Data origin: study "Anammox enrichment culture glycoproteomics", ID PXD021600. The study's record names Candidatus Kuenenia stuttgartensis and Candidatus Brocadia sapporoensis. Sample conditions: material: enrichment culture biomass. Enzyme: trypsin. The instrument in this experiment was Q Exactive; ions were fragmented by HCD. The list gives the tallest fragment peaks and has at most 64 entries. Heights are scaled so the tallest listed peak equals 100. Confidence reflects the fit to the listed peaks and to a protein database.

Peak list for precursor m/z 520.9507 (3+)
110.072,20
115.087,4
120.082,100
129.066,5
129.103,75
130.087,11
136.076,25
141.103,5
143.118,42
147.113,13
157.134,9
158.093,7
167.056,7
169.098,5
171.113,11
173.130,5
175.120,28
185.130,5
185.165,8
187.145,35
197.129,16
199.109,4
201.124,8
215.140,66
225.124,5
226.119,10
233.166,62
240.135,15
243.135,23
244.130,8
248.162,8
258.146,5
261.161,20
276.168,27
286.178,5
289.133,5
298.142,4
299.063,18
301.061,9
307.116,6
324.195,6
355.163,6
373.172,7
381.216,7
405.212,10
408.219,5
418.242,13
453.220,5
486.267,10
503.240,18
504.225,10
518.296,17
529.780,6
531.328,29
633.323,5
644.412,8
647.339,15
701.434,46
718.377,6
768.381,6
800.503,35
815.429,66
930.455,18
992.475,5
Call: LFLEKDPAELETR
Est. probability: 0.99
Molecular formula: C70H113N17O23
Explained intensity: 37%
Bonds covered: 10 of 12
Protein's organism: Kuenenia stuttgartiensis
Neutral mass: 1559.830 Da
Order not shown by the fragments: L1-F2, L3-E4
Fragment assignments: [(120.082, "immonium F"), (158.093, "y1-NH3"), (175.120, "y1"), (233.166, "a2"), (261.161, "b2"), (276.168, "y2"), (298.142, "int PAE"), (355.163, "int EKD-H2O"), (373.172, "int EKD"), (405.212, "y3"), (408.219, "y7 2+"), (518.296, "y4"), (529.780, "y9 2+"), (647.339, "y5"), (718.377, "y6"), (815.429, "y7"), (930.455, "y8")]